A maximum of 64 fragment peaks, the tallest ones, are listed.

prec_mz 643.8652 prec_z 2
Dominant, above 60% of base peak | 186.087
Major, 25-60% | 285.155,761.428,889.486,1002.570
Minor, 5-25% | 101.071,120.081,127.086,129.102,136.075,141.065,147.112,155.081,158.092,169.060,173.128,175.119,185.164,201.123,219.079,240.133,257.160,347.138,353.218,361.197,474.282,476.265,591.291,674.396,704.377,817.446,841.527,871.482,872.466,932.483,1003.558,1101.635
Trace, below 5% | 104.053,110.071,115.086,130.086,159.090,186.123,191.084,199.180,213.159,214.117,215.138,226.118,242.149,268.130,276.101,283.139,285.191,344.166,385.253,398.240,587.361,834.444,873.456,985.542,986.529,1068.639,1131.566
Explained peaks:
- 175.119: y1
- 361.197: y2
- 474.282: y3
- 587.361: y4
- 674.396: y5
- 761.428: y6
- 889.486: y7
- 1002.570: y8
- 1101.635: y9
- 186.087: b2
- 285.155: b3
- 398.240: b4
- 871.482: y7-18
- 872.466: y7-17
- 985.542: y8-17
- 169.060: b2-17
- 268.130: b3-17
- 158.092: a2
- 257.160: a3
- 173.128: internal SI-28
- 185.164: internal VL-28
- 186.123: internal NV-28
- 201.123: internal SI
- 213.159: internal VL
- 214.117: internal NV
- 242.149: internal LQ
- 101.071: immonium Q
- 159.090: immonium W
Top candidate: ANVLQSSILWR (99%)
Modifications: none | Explained intensity: 68% | Neutral mass: 1285.716 Da | Stretches of unproven order: A1-N2
Probably co-isolated: GPQADLIDAVMR (2+), giving b2 155.081, b3 283.139, y4 476.265, y5 591.291, y6 704.377, y8 932.483

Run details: The peptides result from digestion with trypsin. Note that the instrument was Q Exactive HF.